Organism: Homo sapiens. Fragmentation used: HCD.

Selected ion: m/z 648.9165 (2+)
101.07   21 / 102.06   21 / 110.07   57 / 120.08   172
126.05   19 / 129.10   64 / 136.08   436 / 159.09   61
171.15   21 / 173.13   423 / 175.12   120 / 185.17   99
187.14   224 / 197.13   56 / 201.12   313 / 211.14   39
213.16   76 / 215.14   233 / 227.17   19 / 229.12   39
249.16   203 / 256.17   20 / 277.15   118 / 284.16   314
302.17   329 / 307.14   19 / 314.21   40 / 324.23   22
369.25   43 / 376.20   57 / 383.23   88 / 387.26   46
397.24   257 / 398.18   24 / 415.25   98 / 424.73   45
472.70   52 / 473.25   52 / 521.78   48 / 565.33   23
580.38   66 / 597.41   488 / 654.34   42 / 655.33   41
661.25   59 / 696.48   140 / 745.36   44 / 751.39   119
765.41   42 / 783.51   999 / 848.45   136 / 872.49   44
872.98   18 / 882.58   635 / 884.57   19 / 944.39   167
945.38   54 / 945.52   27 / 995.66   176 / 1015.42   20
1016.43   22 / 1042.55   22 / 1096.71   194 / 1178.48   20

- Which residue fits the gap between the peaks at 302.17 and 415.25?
  The step is 113.08; leucine or isoleucine (L/I) has residue mass 113.08 and matches it.

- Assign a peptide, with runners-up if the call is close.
    SITLVSVPLIVR	very high, 99%

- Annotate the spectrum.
  173.13 (a2); 175.12 (y1); 185.17 (internal-LV-CO); 187.14 (internal-IT-CO); 197.13 (internal-VP); 201.12 (b2); 211.14 (internal-PL); 213.16 (internal-LV); 215.14 (internal-IT); 227.17 (internal-LI); 284.16 (b3-H2O); 302.17 (b3); 314.21 (internal-TLV); 324.23 (internal-PLI); 383.23 (internal-VSVP); 387.26 (a4); 397.24 (b4-H2O); 415.25 (b4); 580.38 (y5-NH3); 597.41 (y5); 696.48 (y6); 783.51 (y7); 882.58 (y8); 995.66 (y9); 1096.71 (y10)

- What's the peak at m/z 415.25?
  The peak at m/z 415.25 is the ion b4, which here means the first 4 residues (SITL), charge 1+.